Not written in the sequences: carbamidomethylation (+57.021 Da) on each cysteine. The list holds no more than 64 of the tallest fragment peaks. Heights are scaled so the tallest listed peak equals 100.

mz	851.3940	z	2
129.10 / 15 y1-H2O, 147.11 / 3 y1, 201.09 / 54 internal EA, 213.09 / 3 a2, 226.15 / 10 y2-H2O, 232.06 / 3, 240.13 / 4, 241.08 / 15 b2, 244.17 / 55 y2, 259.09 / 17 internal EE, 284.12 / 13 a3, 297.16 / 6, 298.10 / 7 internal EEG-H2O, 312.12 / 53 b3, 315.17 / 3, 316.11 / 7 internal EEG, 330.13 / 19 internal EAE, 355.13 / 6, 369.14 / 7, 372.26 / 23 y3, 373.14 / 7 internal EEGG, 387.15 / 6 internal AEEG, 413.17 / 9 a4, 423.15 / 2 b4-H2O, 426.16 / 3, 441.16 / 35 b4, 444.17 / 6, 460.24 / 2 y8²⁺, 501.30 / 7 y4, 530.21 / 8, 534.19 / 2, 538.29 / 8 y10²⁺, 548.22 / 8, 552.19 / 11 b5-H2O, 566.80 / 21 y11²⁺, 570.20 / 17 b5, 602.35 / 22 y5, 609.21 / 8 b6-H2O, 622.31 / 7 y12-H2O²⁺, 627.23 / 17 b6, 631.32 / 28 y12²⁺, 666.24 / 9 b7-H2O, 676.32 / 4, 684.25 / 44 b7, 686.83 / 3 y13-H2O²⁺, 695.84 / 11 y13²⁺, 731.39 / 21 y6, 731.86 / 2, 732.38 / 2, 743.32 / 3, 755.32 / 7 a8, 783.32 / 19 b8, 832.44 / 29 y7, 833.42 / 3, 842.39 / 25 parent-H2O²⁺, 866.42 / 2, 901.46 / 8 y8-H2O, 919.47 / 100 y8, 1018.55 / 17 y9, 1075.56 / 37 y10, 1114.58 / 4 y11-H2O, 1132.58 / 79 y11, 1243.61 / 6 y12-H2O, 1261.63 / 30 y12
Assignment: (pyro)-QEAEEGGVSTETEKPK (prob. 99%)
Elemental formula: C70H112N18O31
Cleavages seen: 14 of 15
From protein: WW domain-binding protein 4 (WBP4, O75554)
Protein positions: 233-248
Neutral mass: 1700.773 Da

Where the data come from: The specimen is from Homo sapiens. Peptides were fragmented with HCD.